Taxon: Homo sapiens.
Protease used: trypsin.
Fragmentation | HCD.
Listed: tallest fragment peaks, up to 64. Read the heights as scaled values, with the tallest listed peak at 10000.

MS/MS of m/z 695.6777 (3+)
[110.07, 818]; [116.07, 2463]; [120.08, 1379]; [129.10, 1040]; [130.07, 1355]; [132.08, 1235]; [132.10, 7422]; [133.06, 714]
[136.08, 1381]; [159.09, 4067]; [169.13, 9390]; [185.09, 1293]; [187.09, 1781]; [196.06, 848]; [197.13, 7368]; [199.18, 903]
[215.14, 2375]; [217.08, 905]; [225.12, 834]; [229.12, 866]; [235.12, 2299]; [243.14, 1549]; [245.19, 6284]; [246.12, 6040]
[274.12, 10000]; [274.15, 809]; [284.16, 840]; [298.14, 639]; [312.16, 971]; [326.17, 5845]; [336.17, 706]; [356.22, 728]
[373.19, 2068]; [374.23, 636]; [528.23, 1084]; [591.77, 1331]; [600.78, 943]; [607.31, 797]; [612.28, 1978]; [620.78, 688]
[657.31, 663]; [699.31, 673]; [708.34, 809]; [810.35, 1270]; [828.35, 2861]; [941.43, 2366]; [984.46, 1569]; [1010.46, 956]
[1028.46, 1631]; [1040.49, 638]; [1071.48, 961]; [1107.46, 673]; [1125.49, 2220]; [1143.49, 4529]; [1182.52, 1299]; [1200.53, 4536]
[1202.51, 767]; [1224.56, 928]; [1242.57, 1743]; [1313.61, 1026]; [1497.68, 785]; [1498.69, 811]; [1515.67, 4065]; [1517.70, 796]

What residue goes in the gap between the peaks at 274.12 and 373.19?
The residue matching the gap of 99.07 is valine (V), residue mass 99.07.

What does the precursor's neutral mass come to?
Neutral mass: 2084.011 Da; formula: (m/z − 1.00728) × 3.

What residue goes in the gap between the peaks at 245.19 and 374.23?
Gap 129.04: glutamate (E), residue mass 129.04.

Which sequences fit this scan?
SWVPHTFESELSDPVELL
Certainty: 99%
Alternative assignments: nothing close

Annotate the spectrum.
132.10: y1 +L | 245.19: y2 +L | 374.23: y3 +E | 274.12: b2 +SW | 373.19: b3 +V | 607.31: b5 +PH | 708.34: b6 +T | 984.46: b8 +FE | 1071.48: b9 +S | 1200.53: b10 +E | 600.78: b10²⁺ | 1313.61: b11 +L | 657.31: b11²⁺ | 1515.67: b13 +SD | 356.22: y3-H2O | 1182.52: b10-H2O | 591.77: b10-H2O²⁺ | 1497.68: b13-H2O | 246.12: a2 | 169.13: int VP-CO | 197.13: int VP | 215.14: int EL-CO | 217.08: int ES | 225.12: int EL-H2O | 229.12: int VE | 235.12: int PH | 243.14: int EL | 312.16: int DPV | 326.17: int PVE | 336.17: int PHT | 612.28: int PHTFE | 699.31: int PHTFES | 110.07: imm. H | 120.08: imm. F | 159.09: imm. W | 1498.69: b13-H2O M+1

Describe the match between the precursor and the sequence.
The theoretical value, m/z 695.6774, yields a relative error of +0.5 ppm.